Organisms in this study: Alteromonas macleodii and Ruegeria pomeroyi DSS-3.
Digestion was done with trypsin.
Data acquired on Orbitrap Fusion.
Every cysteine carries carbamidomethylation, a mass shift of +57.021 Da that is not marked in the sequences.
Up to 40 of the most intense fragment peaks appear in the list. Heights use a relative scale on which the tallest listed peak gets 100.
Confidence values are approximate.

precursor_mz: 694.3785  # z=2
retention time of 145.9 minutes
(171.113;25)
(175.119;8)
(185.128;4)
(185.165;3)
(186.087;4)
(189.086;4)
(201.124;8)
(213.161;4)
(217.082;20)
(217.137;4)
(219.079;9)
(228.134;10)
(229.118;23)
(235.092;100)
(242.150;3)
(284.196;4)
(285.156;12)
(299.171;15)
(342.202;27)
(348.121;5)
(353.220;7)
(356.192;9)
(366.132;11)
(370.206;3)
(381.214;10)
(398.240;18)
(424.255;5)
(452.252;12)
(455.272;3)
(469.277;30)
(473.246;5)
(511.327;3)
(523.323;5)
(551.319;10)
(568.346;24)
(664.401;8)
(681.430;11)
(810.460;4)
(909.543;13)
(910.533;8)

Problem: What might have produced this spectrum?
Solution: {"AVLNAVILDLMSE": "secure"}

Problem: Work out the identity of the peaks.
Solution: 171.113 is b2, 185.165 is int VL-CO, 186.087 is int NA, 201.124 is int LD-CO, 213.161 is int VL, 217.082 is y2-H2O, 219.079 is int MS, 228.134 is int LN, 229.118 is int LD, 235.092 is y2, 284.196 is b3, 285.156 is int NAV, 299.171 is int LNA, 342.202 is int ILD, 348.121 is y3-H2O, 366.132 is y3, 381.214 is b4-NH3, 398.240 is b4, 452.252 is b5-NH3, 469.277 is b5, 473.246 is int LDLM, 551.319 is b6-NH3, 568.346 is b6, 664.401 is b7-NH3, 681.430 is b7, 909.543 is b9

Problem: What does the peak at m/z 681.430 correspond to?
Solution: You are looking at b7 at m/z 681.430, which corresponds to the first 7 residues (AVLNAVI), charge 1+.

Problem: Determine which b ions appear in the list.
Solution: b2, b3, b4, b5, b6, b7 and b9.

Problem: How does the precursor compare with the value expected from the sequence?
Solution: The error is -0.3 ppm relative to the theoretical m/z of 694.3787.